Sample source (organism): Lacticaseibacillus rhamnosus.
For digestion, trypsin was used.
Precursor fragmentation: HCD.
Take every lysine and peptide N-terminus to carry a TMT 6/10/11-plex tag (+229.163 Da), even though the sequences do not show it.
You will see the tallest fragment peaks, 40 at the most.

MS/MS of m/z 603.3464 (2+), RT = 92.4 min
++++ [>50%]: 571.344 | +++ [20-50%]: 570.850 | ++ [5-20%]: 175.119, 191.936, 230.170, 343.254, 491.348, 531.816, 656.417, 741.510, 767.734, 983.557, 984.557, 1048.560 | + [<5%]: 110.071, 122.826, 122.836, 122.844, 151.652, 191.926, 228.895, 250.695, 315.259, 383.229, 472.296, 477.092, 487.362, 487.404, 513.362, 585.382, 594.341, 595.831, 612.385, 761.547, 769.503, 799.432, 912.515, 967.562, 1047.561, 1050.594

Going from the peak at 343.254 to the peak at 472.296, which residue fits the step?
Subtraction gives 129.042, which matches the residue mass of glutamate (E) (129.043).

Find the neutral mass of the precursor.
1204.678 Da. Working: subtract the proton mass 1.00728 from the m/z, then multiply by 2.

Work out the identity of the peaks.
y1 = 175.119; whole tag = 230.170; a1 = 315.259; b1 = 343.254; b2 = 472.296; parent-CH4SO^2 = 571.344; b3 = 585.382; parent-H2O^2 = 594.341; b4 = 656.417; a5 = 741.510; b5 = 769.503; y7-CH4SO = 799.432; b7-CH4SO = 967.562

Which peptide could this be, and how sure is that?
IEIAIM[+15.9949]DR
Assignment confidence: fairly high
Other possibilities: n/a

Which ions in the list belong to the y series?
y1.

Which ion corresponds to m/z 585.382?
Ion b3 is the peak at m/z 585.382: the first 3 residues (IEI), charge 1+.

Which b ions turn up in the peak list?
b1, b2, b3, b4 and b5.

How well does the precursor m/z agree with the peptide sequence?
Expected m/z 603.3417; deviation +7.8 ppm.